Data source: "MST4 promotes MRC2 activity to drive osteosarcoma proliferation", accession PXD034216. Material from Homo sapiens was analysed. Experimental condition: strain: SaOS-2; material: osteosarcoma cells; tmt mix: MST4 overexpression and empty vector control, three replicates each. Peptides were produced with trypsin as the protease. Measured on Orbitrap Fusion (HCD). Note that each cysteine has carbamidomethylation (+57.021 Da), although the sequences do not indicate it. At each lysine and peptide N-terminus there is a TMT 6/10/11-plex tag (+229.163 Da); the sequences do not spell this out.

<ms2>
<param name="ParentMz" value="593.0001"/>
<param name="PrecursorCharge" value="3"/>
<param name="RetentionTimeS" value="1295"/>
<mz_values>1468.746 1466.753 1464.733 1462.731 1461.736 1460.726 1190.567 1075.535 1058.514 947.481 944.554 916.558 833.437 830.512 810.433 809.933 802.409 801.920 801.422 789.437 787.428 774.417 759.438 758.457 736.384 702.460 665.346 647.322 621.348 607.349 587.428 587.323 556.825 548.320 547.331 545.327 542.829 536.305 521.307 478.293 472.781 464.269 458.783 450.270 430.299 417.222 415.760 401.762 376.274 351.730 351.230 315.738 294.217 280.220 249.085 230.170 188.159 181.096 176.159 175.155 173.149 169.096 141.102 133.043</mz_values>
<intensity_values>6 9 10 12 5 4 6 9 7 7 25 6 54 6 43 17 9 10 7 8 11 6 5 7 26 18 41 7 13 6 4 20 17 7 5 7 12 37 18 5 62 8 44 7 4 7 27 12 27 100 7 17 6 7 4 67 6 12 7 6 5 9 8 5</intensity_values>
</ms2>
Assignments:
ion	m/z
y1 +K	376.274
y2 +C	536.305
y3 +E	665.346
y4 +A	736.384
y5 +P	833.437
y5 2+	417.222
y6 +N	947.481
y7 +Q	1075.535
y8 +D	1190.567
b1 +K	587.428
b1 2+	294.217
b2 +D	702.460
b2 2+	351.730
b3 +Q	830.512
b3 2+	415.760
b4 +N	944.554
b4 2+	472.781
b5 2+ +P	521.307
b6 2+ +A	556.825
b7 2+ +E	621.348
y7-NH3	1058.514
b4-NH3 2+	464.269
a4	916.558
parent-NH3 3+	587.323
internal PA-CO	141.102
internal PA	169.096
immonium C(cam)	133.043
intact tag	230.170
ID: KDQNPAECK [0.99]
PTMs: only the fixed ones; Elemental formula: C67[13C]12H132N17[15N]3O23S; Calculated mass: 1775.9809 Da; Matched intensity: 64%; Backbone bonds with an ion: 8 of 8; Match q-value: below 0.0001; Species: Homo sapiens; Order not shown by the fragments: none